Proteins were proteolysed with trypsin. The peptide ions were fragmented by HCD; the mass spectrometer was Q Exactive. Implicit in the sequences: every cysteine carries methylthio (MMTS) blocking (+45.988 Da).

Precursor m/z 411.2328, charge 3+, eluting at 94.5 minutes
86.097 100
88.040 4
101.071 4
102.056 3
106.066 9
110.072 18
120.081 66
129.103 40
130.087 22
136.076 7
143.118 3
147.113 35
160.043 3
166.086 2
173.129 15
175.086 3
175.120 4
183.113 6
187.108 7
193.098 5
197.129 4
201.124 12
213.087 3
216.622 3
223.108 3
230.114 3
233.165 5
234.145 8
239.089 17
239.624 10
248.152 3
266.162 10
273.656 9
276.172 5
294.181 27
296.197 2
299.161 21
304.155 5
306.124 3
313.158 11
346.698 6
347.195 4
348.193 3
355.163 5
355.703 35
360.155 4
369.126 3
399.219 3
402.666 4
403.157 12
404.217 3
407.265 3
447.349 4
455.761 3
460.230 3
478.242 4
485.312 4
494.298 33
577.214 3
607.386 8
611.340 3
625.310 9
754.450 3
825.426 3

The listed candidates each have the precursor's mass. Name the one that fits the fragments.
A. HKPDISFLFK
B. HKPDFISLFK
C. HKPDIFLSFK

Pick B, HKPDFISLFK. Count the b and y ions that match: 8 for A, 12 for B and 7 for C.

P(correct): 0.99
Fragment ions: 86.10 imm(L/I); 88.04 imm(D); 110.07 imm(H); 120.08 imm(F); 129.10 y1-H2O; 130.09 y1-NH3; 147.11 y1; 173.13 int(IS-CO); 183.11 int(IS-H2O); 201.12 int(IS); 213.09 int(PD); 239.62 b4 2+; 248.15 b2-H2O; 266.16 b2; 276.17 y2-H2O; 294.18 y2; 304.16 b5-H2O 2+; 313.16 b5 2+; 348.19 int(FIS); 360.16 int(PDF); 407.27 y3; 460.23 b4-H2O; 478.24 b4; 494.30 y4; 607.39 y5; 625.31 b5; 754.45 y6; 825.43 b7